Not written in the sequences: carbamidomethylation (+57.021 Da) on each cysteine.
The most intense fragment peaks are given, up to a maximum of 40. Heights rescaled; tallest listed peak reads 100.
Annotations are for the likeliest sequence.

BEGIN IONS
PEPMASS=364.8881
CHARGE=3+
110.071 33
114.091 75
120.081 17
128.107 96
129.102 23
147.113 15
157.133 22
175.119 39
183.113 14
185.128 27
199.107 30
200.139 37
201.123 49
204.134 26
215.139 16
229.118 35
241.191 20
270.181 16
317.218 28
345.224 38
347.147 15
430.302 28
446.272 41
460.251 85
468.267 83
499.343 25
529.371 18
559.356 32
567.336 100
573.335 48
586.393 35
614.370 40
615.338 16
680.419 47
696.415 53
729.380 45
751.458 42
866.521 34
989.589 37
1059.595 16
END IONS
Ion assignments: 110.071: imm H, 175.119: y1, 201.123: a2, 229.118: b2, 270.181: internal IVG, 468.267: y4, 567.336: y5, 680.419: y6, 751.458: y7
Peptide: VELAIVGVHR
Certainty: probable, 95%
Monoisotopic mass: 1091.6451 Da
Precursor mass error: -2.4 ppm
Share of listed intensity explained: 30%
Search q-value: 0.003
Order not fixed by the main ion series: V1-E2, G7-H9

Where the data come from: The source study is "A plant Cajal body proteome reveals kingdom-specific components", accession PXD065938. Species of origin: Nicotiana benthamiana. The sample: material: leaf nuclear fractions and isolated Cajal bodies; extract: fluorescence-activated sorted nuclei and particles, crosslink reversed; method: label-free, Orbitrap Exploris 480, top20 HCD; pooled peak list. The proteins underwent trypsin digestion. Multiply charged fragments may be listed at their singly charged m/z, since the data were charge-deconvoluted.